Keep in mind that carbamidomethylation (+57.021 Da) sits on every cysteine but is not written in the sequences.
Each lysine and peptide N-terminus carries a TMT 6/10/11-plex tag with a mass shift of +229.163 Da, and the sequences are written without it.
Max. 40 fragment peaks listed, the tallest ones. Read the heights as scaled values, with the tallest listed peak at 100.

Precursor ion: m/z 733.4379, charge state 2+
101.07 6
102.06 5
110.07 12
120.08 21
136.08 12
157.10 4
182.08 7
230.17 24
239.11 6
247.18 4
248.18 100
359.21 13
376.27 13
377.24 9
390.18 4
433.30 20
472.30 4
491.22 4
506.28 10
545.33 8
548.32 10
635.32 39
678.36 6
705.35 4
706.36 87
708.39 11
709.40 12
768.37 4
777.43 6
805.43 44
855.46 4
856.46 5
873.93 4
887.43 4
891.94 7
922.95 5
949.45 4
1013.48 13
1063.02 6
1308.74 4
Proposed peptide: ELLENYVK
Estimated confidence: probable
Modified residues: only the fixed ones; Chemical formula: C62[13C]8H114N12[15N]2O19; Share of listed intensity explained: 14%
Annotated peaks:
* 102.06 = imm E
* 136.08 = imm Y
* 230.17 = cleaved tag
* 359.21 = b1
* 376.27 = y1
* 472.30 = b2
* 545.33 = y7-18^2+

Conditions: Sample: Oceanidesulfovibrio marinus. Recorded for this sample: run type: fraction series; strain: CS1; material: cells. The protein sample was treated with trypsin for digestion. Peptides were fragmented with HCD and the spectra were recorded on Q Exactive Plus.